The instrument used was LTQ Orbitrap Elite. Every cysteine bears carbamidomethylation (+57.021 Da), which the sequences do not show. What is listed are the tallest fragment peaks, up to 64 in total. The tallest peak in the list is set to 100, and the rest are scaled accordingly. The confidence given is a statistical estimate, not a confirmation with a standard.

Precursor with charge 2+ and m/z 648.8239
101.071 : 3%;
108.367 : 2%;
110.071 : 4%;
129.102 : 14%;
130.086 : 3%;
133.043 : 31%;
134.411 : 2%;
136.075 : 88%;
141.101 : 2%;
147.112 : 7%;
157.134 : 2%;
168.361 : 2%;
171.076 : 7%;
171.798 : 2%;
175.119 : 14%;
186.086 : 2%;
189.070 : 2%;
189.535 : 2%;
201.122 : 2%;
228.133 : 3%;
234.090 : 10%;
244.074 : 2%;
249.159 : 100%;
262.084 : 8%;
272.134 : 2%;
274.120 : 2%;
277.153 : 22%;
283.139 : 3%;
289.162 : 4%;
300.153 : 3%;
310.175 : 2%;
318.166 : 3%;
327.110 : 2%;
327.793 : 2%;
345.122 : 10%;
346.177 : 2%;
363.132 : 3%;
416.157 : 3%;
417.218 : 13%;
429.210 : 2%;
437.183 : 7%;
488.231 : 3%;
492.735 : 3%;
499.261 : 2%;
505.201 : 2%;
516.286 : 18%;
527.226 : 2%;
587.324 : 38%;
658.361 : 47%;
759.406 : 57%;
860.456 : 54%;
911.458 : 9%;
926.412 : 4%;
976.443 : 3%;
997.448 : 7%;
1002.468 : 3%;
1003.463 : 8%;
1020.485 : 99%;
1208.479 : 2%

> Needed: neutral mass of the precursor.
M = (m/z − 1.00728) × 2 = 1295.633 Da.

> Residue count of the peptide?
It has 11 residues.

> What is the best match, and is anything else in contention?
- YICTTAAVQNR, confident, 99%

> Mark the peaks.
y1 175.119, y2 289.162, y3 417.218, y4 516.286, y5 587.324, y6 658.361, y7 759.406, y8 860.456, y9 1020.485, b2 277.153, b3 437.183, y2-NH3 272.134, y4-NH3 499.261, y9-H2O 1002.468, y9-NH3 1003.463, a2 249.159, int(VQ) 228.133, int(CT-CO) 234.090, int(CT-H2O) 244.074, int(CT) 262.084, int(IC) 274.120, int(CTT-H2O) 345.122, int(CTT) 363.132, immonium Q 101.071, immonium C(cam) 133.043, immonium Y 136.075

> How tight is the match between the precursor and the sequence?
Error in ppm: +3.1 (calculated m/z 648.8219).

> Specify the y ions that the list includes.
y1, y2, y3, y4, y5, y6, y7, y8 and y9.